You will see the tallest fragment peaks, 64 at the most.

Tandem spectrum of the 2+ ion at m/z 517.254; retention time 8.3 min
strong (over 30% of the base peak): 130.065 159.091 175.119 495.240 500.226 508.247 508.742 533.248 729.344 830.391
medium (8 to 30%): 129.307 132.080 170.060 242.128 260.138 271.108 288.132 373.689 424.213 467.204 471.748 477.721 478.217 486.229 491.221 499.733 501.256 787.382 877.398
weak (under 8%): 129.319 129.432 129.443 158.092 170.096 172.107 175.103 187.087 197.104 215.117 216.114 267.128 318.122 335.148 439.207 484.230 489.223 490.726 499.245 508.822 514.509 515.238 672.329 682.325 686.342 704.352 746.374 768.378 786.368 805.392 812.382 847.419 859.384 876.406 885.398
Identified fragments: y1 +R = 175.119, y2 +C(+57.02) = 335.148, y4 +PT = 533.248, y4(2+) = 267.128, y6 +GR = 746.374, y6(2+) = 373.689, y7 +T = 847.419, y7(2+) = 424.213, b2 +WT = 288.132, b4 +GR = 501.256, b7 +PTC(+57.02) = 859.384, y1-17 = 158.092, y2-17 = 318.122, y4-18 = 515.238, y5-17 = 672.329, y6-17 = 729.344, y7-17 = 830.391, b4-17 = 484.230, b4-18(2+) = 242.128, b6-17 = 682.325, a2 = 260.138, parent-18(2+) = 508.247, parent-17(2+) = 508.742, Imm-W = 159.091
Suggested sequence: WTGRPTC(+57.02)R
Confidence: very strong, 99%
PTMs: carbamidomethylation on C7
Formula: C43H68N16O12S
Intensity explained: 55%
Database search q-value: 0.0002
From protein: Complement factor H (CFH, P08603)
Order not fixed by the main ion series: G3-R4, P5-T6

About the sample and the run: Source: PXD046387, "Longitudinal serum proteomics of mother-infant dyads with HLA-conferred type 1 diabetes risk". The analysed material came from Homo sapiens. Sample details: material: serum; clinical group: HLA-conferred type 1 diabetes risk; time: time of delivery. Digestion of the proteins employed trypsin. Note that the data were acquired on Q Exactive HF with HCD fragmentation.